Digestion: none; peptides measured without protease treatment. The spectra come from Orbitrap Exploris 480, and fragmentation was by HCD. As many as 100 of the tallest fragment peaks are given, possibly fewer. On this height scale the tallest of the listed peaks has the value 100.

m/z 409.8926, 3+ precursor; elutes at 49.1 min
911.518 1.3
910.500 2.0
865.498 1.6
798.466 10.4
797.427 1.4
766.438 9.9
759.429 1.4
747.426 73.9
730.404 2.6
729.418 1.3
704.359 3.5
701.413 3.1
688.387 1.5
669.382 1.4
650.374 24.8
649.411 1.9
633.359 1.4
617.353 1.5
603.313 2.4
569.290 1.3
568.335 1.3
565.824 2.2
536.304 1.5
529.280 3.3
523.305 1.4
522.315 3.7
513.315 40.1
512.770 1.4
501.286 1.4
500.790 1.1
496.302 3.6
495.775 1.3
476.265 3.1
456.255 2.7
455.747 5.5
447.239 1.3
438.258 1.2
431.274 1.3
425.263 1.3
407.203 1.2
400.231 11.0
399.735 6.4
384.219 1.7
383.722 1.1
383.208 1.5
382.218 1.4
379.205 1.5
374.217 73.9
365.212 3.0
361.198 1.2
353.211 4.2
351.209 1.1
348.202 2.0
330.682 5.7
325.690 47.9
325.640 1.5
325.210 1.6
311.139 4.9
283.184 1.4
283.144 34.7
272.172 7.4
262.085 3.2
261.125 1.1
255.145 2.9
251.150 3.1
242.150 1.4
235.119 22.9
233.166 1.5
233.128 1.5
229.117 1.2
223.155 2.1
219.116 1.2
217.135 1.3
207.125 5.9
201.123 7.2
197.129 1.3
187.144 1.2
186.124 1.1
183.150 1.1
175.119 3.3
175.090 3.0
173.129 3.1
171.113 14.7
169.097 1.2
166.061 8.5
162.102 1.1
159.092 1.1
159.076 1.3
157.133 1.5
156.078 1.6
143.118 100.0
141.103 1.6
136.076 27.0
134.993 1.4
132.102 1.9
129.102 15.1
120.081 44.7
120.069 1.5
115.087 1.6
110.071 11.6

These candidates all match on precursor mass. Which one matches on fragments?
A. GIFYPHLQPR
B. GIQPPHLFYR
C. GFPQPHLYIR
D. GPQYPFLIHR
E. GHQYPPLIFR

The answer is GIFYPHLQPR, option A. Totals of matched b and y ions: 11 for A, 3 for B, 5 for C, 3 for D and 1 for E.

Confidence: near certain, 99%
What each peak is:
110.071  imm. H
120.081  imm. F
136.076  imm. Y
143.118  a2
171.113  b2
175.119  y1
207.125  int PH-CO
223.155  int HL-CO
233.128  int YP-CO
235.119  int PH
242.150  int LQ
251.150  int HL
255.145  y2-NH3
261.125  int YP
272.172  y2
283.144  int FY-CO
311.139  int FY
325.690  y5^2
348.202  int PHL
374.217  y6^2
382.218  y3-H2O
383.208  y3-NH3
400.231  y3
447.239  y7-NH3^2
455.747  y7^2
476.265  int PHLQ
513.315  y4
529.280  y8^2
650.374  y5
730.404  y6-NH3
747.426  y6
Probably mixed in: VNM(ox)VPFPRLH (3+), giving y1 156.078, y3 425.263, y4 522.315, y5 669.382, y6 766.438